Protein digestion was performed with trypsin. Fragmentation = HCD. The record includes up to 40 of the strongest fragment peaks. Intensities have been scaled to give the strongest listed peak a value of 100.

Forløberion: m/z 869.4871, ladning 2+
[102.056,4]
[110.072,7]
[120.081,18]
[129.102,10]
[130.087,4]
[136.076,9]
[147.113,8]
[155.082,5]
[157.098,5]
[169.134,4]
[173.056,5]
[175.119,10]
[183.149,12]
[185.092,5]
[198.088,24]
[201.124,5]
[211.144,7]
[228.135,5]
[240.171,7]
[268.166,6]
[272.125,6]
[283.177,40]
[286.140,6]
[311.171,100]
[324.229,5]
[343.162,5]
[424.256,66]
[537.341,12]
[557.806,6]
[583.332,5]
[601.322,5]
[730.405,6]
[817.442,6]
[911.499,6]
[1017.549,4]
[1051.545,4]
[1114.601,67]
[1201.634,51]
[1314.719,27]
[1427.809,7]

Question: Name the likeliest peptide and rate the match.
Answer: (carb)-GPLLLSPSSLFSALHR
Probability correct: 0.90
Competing matches: (carb)-GPILLSPSSLFSALHR 0.05
The sequence fits with Ile and with Leu.

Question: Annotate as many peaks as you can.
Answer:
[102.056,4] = unknown
[110.072,7] = immonium H
[120.081,18] = immonium F
[129.102,10] = unknown
[130.087,4] = unknown
[136.076,9] = unknown
[147.113,8] = unknown
[155.082,5] = unknown
[157.098,5] = int(SP-CO)
[169.134,4] = unknown
[173.056,5] = unknown
[175.119,10] = y1
[183.149,12] = int(PL-CO)
[185.092,5] = int(SP)
[198.088,24] = b2
[201.124,5] = int(LS)
[211.144,7] = int(PL)
[228.135,5] = unknown
[240.171,7] = unknown
[268.166,6] = unknown
[272.125,6] = int(SPS)
[283.177,40] = a3
[286.140,6] = unknown
[311.171,100] = b3
[324.229,5] = int(PLL)
[343.162,5] = unknown
[424.256,66] = b4
[537.341,12] = b5
[557.806,6] = y10^2
[583.332,5] = y5
[601.322,5] = y11^2
[730.405,6] = y6
[817.442,6] = unknown
[911.499,6] = unknown
[1017.549,4] = y9
[1051.545,4] = unknown
[1114.601,67] = y10
[1201.634,51] = y11
[1314.719,27] = y12
[1427.809,7] = y13

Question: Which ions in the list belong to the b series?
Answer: b2, b3, b4 and b5.